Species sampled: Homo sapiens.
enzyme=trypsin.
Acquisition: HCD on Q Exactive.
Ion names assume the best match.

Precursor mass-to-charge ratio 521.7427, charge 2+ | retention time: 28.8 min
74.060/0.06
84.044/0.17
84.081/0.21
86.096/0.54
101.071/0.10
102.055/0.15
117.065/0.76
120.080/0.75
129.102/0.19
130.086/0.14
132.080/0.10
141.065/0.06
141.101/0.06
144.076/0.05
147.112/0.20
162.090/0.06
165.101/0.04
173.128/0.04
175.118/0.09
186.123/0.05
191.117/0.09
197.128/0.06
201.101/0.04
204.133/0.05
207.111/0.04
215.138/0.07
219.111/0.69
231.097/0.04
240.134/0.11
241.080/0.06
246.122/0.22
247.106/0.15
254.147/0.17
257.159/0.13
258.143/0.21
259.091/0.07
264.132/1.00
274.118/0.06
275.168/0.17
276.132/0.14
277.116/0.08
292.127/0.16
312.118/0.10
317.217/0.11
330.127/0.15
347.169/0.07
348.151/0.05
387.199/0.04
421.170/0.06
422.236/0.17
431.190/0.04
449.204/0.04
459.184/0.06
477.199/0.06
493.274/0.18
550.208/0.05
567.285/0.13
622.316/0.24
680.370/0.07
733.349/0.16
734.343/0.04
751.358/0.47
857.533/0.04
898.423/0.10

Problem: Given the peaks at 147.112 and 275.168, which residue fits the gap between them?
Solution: The residue matching the gap of 128.056 is glutamine (Q), residue mass 128.059.

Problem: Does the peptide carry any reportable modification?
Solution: Yes. Present: carbamidomethylation on the N-terminus.

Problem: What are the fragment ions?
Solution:
147.112: y(1)+
275.168: y(2)+
422.236: y(3)+
493.274: y(4)+
622.316: y(5)+
751.358: y(6)+
898.423: y(7)+
292.127: b(2)+
421.170: b(3)+
550.208: b(4)+
129.102: y(1)-H2O+
130.086: y(1)-NH3+
257.159: y(2)-H2O+
258.143: y(2)-NH3+
733.349: y(6)-H2O+
274.118: b(2)-H2O+
117.065: a(1)+
264.132: a(2)+
191.117: internal-AF-CO
219.111: internal-AF
231.097: internal-EE-CO
241.080: internal-EE-H2O
259.091: internal-EE
276.132: internal-FQ
277.116: internal-FE
312.118: internal-EEA-H2O
330.127: internal-EEA
347.169: internal-AFQ
348.151: internal-EAF
84.044: immonium E-H2O
84.081: immonium K-NH3
101.071: immonium Q
102.055: immonium E
120.080: immonium F

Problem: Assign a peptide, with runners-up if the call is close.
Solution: (cam)-SFEEAFQK
Conf.: probable, 85%

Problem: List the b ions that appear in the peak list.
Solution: b2, b3 and b4.

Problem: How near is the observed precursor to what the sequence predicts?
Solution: The calculated m/z comes out at 521.7456, for an error of -5.6 ppm.

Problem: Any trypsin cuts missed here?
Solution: No missed cleavages.

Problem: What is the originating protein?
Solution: Multifunctional protein CAD (CAD, P27708), residues 771 to 778.